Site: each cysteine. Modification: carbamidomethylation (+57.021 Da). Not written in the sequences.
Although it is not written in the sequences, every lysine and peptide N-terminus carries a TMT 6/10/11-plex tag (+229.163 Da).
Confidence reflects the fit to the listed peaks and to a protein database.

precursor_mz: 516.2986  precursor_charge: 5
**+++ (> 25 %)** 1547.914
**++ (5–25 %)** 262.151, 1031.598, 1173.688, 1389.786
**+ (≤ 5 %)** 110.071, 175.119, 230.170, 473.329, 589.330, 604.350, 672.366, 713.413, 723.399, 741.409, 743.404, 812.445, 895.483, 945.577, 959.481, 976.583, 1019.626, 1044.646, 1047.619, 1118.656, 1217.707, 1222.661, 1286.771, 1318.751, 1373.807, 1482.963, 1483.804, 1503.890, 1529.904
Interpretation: KSNSTAAQEDAKADPK, probability 90%
Modified residues: only the fixed ones; Calculated monoisotopic mass: 2576.4581 Da; Matched intensity: 8%; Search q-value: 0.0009; From protein: Zinc finger protein 185 (ZNF185, O15231); Order not fixed by the main ion series: K1-N3, S4-T5, Q8-D14, P15-K16
Peak assignments:
- y2, 473.33
- y13(2+), 895.48
- b5, 976.58
- b6, 1047.62
- b7, 1118.66
- a6, 1019.63
- cleaved tag, 230.17

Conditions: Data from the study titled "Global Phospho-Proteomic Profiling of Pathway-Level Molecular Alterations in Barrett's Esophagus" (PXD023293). The material is from Homo sapiens. Sample details: material: esophageal biopsy; multiplexed: Barrett's esophagus, paired adjacent normal and non-Barrett's control biopsies. Protease: trypsin. MS instrument: Q Exactive HF-X. Processing: isotope clusters collapsed and converted to charge 1; other peaks left as measured.